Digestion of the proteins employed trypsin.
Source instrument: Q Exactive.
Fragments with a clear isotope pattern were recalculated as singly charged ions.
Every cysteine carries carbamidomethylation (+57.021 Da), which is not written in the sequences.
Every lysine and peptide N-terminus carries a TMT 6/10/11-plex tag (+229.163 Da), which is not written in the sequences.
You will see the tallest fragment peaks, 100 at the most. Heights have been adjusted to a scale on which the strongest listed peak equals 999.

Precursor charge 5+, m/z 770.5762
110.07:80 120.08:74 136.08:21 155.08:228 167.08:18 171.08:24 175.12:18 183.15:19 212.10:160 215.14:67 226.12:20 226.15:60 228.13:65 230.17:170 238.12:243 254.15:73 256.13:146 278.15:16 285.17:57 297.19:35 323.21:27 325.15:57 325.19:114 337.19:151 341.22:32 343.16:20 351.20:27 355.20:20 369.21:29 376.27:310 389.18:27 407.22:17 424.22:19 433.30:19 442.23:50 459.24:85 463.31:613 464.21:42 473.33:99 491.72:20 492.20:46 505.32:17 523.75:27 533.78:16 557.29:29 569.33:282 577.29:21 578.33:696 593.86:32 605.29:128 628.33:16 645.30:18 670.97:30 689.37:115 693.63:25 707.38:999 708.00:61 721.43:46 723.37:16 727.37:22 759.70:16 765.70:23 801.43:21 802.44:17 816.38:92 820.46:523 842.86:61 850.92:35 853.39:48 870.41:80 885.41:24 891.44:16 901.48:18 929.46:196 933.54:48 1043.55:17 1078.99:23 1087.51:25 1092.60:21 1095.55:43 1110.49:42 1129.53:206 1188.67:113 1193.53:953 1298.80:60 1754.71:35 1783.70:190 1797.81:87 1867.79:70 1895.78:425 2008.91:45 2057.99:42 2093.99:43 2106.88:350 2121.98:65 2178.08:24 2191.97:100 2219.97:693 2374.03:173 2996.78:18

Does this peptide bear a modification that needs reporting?
Yes (phosphorylation on S3, oxidation on M5 and phosphorylation on T8).

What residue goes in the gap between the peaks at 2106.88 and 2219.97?
A gap of 113.09 fits leucine or isoleucine (L/I), residue mass 113.08.

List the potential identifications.
* RNS(ph)PM(ox)AQT(ph)PPCHLPNIPGVTSPGTLIEDSK: 0.99

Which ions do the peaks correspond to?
{"707.38": "y4", "1193.53": "b8-H3PO4", "578.33": "y3", "2219.97": "b16", "463.31": "y2", "820.46": "y5", "1895.78": "b13", "2106.88": "b15", "376.27": "y1", "569.33": "b3-H3PO4", "238.12": "internal PGT-H2O", "155.08": "internal PG", "2374.03": "b18", "230.17": "whole tag", "212.10": "internal PN", "256.13": "internal PGT", "605.29": "internal PPCHL", "689.37": "y4-H2O", "325.19": "internal LPN", "1188.67": "y9", "2191.97": "a16", "1797.81": "b13-H3PO4", "110.07": "H immonium", "254.15": "internal PGV", "1867.79": "a13", "215.14": "internal TL", "228.13": "internal NI", "2121.98": "b16-H3PO4", "842.86": "b12-H3PO4^2+", "285.17": "b3-H3PO4^2+", "442.23": "internal PGVTS", "933.54": "y6", "492.20": "internal PPCH", "2008.91": "b15-H3PO4", "1110.49": "b7", "369.21": "internal PGTL", "355.20": "internal PGVT", "343.16": "internal TSPG", "491.72": "b6^2+", "407.22": "b5-H3PO4^2+", "802.44": "y5-H2O"}

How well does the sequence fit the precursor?
Theoretical m/z 770.5762; mass error 0.0 ppm.

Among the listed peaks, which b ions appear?
b6, b7, b13, b15, b16 and b18.